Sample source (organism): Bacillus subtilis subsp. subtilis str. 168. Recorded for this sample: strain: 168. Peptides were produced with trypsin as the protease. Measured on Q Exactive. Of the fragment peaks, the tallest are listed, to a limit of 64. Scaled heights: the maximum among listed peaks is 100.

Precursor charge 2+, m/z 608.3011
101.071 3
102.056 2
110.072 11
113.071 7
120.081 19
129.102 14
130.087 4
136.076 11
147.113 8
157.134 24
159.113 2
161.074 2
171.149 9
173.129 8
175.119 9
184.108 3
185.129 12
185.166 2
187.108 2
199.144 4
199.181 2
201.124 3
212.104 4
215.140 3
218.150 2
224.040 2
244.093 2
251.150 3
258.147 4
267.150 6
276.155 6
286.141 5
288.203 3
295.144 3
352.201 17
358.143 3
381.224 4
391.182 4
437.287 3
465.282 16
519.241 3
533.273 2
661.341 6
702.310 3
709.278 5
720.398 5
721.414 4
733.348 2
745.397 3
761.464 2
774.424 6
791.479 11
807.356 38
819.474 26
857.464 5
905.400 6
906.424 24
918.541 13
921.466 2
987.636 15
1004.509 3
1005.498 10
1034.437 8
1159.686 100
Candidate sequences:
1. FFM(+15.99)LSVHYR (prob. 90%)
Share of listed intensity explained: 14%; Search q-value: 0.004; Observed mass: 1214.588 Da; Residues the ladder does not order: S5-Y8
Peak labels: 175.119 = y1+, 661.341 = y5+, 774.424 = y6+, 921.466 = y7+, 295.144 = b2+, 857.464 = y7-CH4SO+, 267.150 = a2+, 110.072 = Imm-H, 120.081 = Imm-F, 136.076 = Imm-Y